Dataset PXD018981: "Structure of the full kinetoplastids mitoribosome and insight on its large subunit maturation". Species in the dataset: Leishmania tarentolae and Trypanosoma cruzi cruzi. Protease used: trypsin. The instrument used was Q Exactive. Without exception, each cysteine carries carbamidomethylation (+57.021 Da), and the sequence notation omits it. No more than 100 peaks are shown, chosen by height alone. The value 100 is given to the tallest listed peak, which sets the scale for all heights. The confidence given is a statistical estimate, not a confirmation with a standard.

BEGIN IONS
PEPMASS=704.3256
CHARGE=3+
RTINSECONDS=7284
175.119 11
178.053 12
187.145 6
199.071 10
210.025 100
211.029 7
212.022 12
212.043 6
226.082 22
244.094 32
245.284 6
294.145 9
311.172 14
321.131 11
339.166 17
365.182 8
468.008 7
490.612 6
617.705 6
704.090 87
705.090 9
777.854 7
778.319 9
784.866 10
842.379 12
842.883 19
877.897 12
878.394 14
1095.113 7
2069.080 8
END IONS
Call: ENLADDDMAQLWGTGRYR
ID confidence: probable, 90%
Intensity explained: 30%; Bonds covered: 5 of 17; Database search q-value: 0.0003; Protein: Uncharacterized protein (LtaPh_1507700, A0A640KDV4); Position in protein: 40-57; Species: Leishmania tarentolae; Precursor neutral mass: 2109.955 Da
Annotated peaks: 175.119 -> y1; 226.082 -> b2-H2O; 244.094 -> b2; 339.166 -> b3-H2O; 784.866 -> y13++; 842.379 -> y14++; 842.883 -> y14++ iso1; 877.897 -> y15++; 878.394 -> y15++ iso1